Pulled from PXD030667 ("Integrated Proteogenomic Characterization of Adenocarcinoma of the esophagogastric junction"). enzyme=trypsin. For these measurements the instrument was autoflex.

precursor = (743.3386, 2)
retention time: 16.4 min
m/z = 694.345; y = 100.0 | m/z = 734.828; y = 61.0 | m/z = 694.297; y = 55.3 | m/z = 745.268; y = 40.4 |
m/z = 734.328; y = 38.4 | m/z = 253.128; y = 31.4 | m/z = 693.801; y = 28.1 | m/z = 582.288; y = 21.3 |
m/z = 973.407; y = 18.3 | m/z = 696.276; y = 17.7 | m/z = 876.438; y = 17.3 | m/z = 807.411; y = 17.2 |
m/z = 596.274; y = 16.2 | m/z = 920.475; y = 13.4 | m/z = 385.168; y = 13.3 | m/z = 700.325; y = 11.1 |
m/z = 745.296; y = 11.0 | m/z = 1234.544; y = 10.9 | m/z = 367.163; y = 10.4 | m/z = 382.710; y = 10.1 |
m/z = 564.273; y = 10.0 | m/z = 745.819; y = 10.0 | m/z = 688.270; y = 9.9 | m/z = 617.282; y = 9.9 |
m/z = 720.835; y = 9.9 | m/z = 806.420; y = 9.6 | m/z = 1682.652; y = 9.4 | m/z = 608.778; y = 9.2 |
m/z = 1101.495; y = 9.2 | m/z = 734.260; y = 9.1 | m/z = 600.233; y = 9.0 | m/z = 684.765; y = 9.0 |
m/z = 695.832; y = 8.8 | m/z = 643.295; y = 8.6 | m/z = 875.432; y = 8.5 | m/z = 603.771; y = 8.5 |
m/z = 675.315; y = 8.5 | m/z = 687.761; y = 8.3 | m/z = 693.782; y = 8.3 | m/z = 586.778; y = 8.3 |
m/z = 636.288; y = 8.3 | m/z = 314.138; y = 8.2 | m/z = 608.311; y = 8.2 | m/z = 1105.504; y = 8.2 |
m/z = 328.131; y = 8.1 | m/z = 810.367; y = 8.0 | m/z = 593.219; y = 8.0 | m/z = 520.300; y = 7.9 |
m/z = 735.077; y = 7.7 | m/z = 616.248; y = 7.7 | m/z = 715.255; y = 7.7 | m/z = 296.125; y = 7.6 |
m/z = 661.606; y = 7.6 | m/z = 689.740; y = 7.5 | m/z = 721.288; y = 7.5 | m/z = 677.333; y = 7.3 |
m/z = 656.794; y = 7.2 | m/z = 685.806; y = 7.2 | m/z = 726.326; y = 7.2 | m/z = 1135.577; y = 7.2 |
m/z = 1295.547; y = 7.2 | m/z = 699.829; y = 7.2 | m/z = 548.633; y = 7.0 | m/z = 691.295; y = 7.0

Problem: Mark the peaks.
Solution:
- precursor-H3PO4 2+, 694.345
- precursor-NH3 2+, 734.828
- precursor-H2O 2+, 734.328
- y2, 253.128
- b6-H3PO4, 582.288
- y8, 973.407
- y5, 596.274
- b9-H3PO4, 920.475
- b4, 385.168
- y12 2+ M+1, 700.325
- b4-H2O, 367.163
- b11 2+, 617.282
- y7, 806.420
- y9, 1101.495
- y8-H3PO4, 875.432
- y10 2+, 586.778
- b3, 314.138
- b10, 1105.504
- b3-H2O, 296.125
- b12-H2O 2+, 656.794
- b11-H3PO4, 1135.577
- y12 2+, 699.829

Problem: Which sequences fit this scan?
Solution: SPEAKS[+79.9663]PLQSQPH
Confidence: very strong, 99%

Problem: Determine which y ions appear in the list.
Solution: y2, y5, y7, y8, y9, y10 and y12.

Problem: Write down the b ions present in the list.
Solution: b3, b4, b10 and b11.

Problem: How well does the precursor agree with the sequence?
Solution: The m/z should be 743.3403 in theory, so the error is -2.3 ppm.